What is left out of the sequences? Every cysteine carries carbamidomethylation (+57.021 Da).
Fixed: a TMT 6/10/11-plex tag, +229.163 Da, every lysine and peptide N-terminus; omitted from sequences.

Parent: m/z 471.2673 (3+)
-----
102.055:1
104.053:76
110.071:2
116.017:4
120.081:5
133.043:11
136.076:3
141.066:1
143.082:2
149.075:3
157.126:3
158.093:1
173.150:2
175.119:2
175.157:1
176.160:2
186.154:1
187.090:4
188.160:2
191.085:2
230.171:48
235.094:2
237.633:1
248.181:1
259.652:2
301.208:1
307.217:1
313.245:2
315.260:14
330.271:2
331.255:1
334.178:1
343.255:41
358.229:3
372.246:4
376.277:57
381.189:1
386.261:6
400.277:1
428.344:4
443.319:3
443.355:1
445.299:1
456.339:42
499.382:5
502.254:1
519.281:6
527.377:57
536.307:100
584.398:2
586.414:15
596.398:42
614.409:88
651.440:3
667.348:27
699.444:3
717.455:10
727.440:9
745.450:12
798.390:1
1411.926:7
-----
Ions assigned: immonium M 104.053; immonium C(cam) 133.043; cleaved tag 230.171; a1 315.260; y3^2+ 334.178; b1 343.255; y1 376.277; a2 428.344; b2 456.339; a3 499.382; y2-NH3 519.281; b3 527.377; y2 536.307; a4 586.414; b4-H2O 596.398; b4 614.409; y3 667.348; a5 717.455; b5-H2O 727.440; b5 745.450; y4 798.390
Sequences that fit:
1) LLASMMCK (0.99)
Modified residues: only the fixed ones; Elemental formula: C55[13C]8H112N12[15N]2O15S3; Theoretical neutral mass: 1410.7803 Da; Precursor error: -0.1 ppm; Matched intensity: 88%; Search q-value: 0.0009; Species: Homo sapiens

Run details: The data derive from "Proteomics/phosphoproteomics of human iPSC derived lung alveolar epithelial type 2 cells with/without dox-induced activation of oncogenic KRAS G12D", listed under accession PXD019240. The analysed material came from Homo sapiens. Sample conditions: strain: iPSC line with NKX2-1 GFP and SFTPC tdTomato reporters; material: iPSC-derived alveolar epithelial type 2 cells; genotype: doxycycline-inducible KRAS G12D in AAVS1; extract: whole proteome; tmt mix: doxycycline vs vehicle. Protein digestion was performed with trypsin. The mass spectrometer was Q Exactive HF-X. Peaks come from MaxQuant's processed lists, in which most multiply charged fragments are given as 1+.